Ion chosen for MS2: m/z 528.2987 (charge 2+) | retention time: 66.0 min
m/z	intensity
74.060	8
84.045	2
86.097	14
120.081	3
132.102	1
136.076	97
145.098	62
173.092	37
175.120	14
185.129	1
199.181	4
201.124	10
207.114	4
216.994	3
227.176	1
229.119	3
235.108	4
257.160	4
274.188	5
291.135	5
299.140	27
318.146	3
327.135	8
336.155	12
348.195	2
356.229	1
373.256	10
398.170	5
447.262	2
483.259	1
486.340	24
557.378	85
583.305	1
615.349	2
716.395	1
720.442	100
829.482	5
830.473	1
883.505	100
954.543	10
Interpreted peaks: 74.060 (a1); 86.097 (imm L/I); 136.076 (imm Y); 145.098 (a2); 173.092 (b2); 175.120 (y1); 185.129 (int. AL); 207.114 (int. AY-CO); 235.108 (int. AY); 257.160 (y2-NH3); 274.188 (y2); 299.140 (int. YY-CO); 318.146 (b3-H2O); 327.135 (int. YY); 336.155 (b3); 348.195 (int. YAL); 356.229 (y3-NH3); 373.256 (y3); 398.170 (int. AYY); 447.262 (int. YALV); 486.340 (y4); 557.378 (y5); 720.442 (y6); 883.505 (y7); 954.543 (y8)
Plausible peptides:
- TAYYALVVR, probability 0.99
Modifications: none; Molecular formula: C50H78N12O13; Precursor mass error: +1.6 ppm; Bonds covered: 8 of 8; Source protein: Fatty acid synthase (FASN, P49327); Location: 1654-1662; Taxon: Homo sapiens; Measured neutral mass: 1054.583 Da

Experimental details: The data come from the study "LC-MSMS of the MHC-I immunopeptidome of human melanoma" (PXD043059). The sample was obtained from Homo sapiens. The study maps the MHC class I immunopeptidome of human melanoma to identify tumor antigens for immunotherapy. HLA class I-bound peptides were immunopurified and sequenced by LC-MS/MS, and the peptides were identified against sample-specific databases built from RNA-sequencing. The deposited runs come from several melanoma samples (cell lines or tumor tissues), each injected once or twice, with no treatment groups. The sample: extract: MHC class I immunoprecipitated peptides. Protease digestion: not performed. The instrument in this experiment was orbitrap.